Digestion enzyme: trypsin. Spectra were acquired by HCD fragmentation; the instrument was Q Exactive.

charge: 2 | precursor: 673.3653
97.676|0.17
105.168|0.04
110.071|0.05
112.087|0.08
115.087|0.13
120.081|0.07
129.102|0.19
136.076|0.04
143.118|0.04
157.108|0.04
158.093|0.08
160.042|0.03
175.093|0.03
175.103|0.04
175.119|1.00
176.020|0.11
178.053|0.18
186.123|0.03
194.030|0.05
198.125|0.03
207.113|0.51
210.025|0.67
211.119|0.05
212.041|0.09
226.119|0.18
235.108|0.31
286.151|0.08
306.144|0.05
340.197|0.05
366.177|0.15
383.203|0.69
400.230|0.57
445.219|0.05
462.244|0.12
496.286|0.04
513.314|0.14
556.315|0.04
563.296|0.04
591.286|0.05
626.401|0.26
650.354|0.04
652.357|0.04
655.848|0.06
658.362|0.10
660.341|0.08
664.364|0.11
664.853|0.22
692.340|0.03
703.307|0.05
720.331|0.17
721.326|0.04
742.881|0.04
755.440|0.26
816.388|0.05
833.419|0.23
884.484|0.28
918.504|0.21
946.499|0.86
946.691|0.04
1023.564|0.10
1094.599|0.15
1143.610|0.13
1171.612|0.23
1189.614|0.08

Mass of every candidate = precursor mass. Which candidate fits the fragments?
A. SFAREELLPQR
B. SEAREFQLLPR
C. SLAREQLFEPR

Choice A, SFAREELLPQR. Matched b and y ions by option: 15 for A, 4 for B and 2 for C.

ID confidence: confident
Fragment matches:
112.087: Imm-R-NH3
120.081: Imm-F
157.108: y1-H2O
158.093: y1-NH3
175.119: y1
198.125: internal PQ-CO
207.113: a2
226.119: internal PQ
235.108: b2
286.151: y2-NH3
306.144: b3
383.203: y3-NH3
400.230: y3
445.219: b4-NH3
462.244: b4
496.286: y4-NH3
513.314: y4
556.315: y9++
563.296: a5
591.286: b5
626.401: y5
664.364: p-H2O++
664.853: p-NH3++
692.340: a6
703.307: b6-NH3
720.331: b6
755.440: y6
816.388: b7-NH3
833.419: b7
884.484: y7
918.504: a8
946.499: b8
1023.564: y8-NH3
1094.599: y9-NH3
1143.610: a10
1171.612: b10